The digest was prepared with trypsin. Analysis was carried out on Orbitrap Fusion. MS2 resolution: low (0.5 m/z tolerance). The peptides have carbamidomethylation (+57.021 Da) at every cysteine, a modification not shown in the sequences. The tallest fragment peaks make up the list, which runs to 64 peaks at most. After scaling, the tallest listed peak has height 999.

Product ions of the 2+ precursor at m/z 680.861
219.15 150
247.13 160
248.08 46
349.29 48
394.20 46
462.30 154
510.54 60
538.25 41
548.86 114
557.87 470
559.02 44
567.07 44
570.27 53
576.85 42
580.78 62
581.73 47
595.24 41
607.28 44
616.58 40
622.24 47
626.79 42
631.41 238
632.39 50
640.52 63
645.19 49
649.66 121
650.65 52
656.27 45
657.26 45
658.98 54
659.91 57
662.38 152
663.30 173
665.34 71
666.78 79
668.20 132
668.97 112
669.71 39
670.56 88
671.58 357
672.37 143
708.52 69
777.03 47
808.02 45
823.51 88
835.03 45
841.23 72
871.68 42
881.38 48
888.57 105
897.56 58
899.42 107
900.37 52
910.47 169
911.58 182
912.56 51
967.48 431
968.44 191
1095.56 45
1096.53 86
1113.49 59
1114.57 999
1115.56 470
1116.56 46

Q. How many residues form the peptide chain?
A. Peptide length = 12 residues.

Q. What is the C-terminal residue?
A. Lysine, symbol K.

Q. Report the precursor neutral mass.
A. Result 1359.707 Da; calc: (m/z − 1.00728) × 2.

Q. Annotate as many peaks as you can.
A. 219.15 [a2] | 247.13 [b2] | 394.20 [b3] | 462.30 [y4] | 538.25 [b5] | 548.86 [y10-H2O²⁺] | 557.87 [y10²⁺] | 631.41 [y11²⁺] | 671.58 [parent-H2O²⁺] | 708.52 [y6] | 823.51 [y7] | 881.38 [b8-H2O] | 899.42 [b8] | 900.37 [b8 iso1] | 910.47 [y8] | 967.48 [y9] | 968.44 [y9 iso1] | 1095.56 [b10-H2O] | 1096.53 [y10-H2O] | 1113.49 [b10] | 1114.57 [y10] | 1115.56 [y10 iso1]

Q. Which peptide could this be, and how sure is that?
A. VFFGSDFVTITK (prob. 99%)